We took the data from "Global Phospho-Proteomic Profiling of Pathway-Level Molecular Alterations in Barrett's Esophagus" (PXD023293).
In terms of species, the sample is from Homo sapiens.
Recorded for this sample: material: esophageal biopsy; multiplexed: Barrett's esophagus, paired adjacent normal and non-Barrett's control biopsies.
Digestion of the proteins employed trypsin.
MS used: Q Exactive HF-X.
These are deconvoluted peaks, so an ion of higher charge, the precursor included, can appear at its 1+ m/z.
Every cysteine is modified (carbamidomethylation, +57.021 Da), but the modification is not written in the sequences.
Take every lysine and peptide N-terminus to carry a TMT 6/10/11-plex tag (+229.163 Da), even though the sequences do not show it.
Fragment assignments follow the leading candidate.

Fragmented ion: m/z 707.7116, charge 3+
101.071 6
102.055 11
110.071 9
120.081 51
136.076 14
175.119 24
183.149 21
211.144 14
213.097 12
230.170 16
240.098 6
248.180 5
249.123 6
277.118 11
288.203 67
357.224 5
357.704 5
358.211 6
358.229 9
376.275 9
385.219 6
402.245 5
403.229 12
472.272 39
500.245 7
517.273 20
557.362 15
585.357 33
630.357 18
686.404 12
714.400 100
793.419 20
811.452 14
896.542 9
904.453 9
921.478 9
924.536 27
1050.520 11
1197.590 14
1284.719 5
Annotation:
* 175.119 = y1
* 288.203 = y2
* 403.229 = y3
* 517.273 = y4
* 630.357 = y5
* 793.419 = y6
* 921.478 = y7
* 1050.520 = y8
* 1197.590 = y9
* 358.229 = b1
* 472.272 = b2
* 585.357 = b3
* 714.400 = b4
* 811.452 = b5
* 924.536 = b6
* 385.219 = y3-H2O
* 500.245 = y4-NH3
* 904.453 = y7-NH3
* 557.362 = a3
* 686.404 = a4
* 896.542 = a6
* 183.149 = PL-CO internal
* 211.144 = PL internal
* 249.123 = FE-CO internal
* 277.118 = FE internal
* 358.211 = PLF internal
* 101.071 = immonium Q
* 102.055 = immonium E
* 120.081 = immonium F
* 136.076 = immonium Y
* 230.170 = cleaved tag
Likeliest peptide: QNLEPLFEQYINN[Deamidated]LR (confidence 0.60) or QNLEPLFEQYIN[Deamidated]NLR (confidence 0.40)
Too few site-determining ions to place the modification firmly.